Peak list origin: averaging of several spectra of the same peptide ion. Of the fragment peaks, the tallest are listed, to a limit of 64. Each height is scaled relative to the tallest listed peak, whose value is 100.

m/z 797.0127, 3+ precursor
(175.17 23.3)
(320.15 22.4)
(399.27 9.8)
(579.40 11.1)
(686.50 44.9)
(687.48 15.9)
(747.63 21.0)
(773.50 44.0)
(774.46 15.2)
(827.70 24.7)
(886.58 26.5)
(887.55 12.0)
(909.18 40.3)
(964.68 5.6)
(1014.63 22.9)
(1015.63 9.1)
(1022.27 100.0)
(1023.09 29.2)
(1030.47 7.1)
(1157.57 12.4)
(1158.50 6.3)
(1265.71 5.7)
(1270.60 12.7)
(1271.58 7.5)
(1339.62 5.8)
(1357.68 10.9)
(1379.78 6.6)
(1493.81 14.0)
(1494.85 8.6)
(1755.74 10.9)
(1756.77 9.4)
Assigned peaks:
175.17  y1 +R
686.50  y5
773.50  y6 +S
886.58  y7 +L
1014.63  y8 +Q
1265.71  y11 +GGH
1379.78  y13 +GG
1493.81  y15 +GG
747.63  y15^2
827.70  y16^2 +C(+57.02)
909.18  y17^2 +Y
1022.27  y19^2 +PE
964.68  y18-18^2
687.48  y5+i
774.46  y6+i
887.55  y7+i
1015.63  y8+i
1494.85  y15+i
Assignment: C(+57.02)WPEYC(+57.02)GGGGGGHQLSPWDIR, probability 99%
PTMs: carbamidomethylation on C1 and carbamidomethylation on C6
Molecular formula: C104H145N31O31S2
Theoretical neutral mass: 2388.0164 Da
Bond coverage: 11 of 20
Residues whose order the peaks leave open: C1-W2, P3-E4, G11-H13, P17-I20

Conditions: The sample was obtained from Zea mays. The peptide ions were fragmented by HCD. Fragment masses are of low resolution, good to about 0.5 m/z.